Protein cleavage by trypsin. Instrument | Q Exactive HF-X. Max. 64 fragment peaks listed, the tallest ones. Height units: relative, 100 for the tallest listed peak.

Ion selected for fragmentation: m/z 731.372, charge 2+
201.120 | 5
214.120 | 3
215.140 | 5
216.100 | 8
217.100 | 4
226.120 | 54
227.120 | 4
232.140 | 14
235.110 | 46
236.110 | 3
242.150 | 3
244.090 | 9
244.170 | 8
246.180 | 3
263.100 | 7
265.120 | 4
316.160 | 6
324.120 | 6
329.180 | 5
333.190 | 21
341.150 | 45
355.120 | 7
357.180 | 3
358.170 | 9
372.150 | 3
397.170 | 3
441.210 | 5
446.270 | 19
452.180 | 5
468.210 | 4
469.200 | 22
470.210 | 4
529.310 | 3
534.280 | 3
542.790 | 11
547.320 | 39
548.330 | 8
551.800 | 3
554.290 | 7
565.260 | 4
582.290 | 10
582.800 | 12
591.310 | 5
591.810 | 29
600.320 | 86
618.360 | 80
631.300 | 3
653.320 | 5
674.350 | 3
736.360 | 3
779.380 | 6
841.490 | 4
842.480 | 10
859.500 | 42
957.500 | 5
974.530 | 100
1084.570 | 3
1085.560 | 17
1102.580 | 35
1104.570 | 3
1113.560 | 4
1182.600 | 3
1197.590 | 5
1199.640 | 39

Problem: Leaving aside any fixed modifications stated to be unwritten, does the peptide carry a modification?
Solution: Negative.

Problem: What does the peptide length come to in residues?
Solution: The peptide is 13 residues long.

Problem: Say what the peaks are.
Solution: 215.140 = int TL; 226.120 = int PQ; 232.140 = y2; 235.110 = a2; 242.150 = int QL; 263.100 = b2; 316.160 = y3-NH3; 333.190 = y3; 357.180 = int DQL; 372.150 = int QDQ; 446.270 = y4; 470.210 = b4-H2O; 529.310 = y5-H2O; 542.790 = y10-H2O(2+); 547.320 = y5; 551.800 = y10(2+); 582.290 = int PQDQL; 591.310 = y11-H2O(2+); 591.810 = y11-NH3(2+); 600.320 = y11(2+); 618.360 = y6; 841.490 = y8-H2O; 842.480 = y8-NH3; 859.500 = y8; 957.500 = y9-NH3; 974.530 = y9; 1084.570 = y10-H2O; 1085.560 = y10-NH3; 1102.580 = y10; 1182.600 = y11-NH3; 1199.640 = y11

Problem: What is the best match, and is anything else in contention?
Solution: DFPQDQLATLTGR [0.99]

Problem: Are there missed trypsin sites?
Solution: Zero missed sites.

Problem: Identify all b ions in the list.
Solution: b2.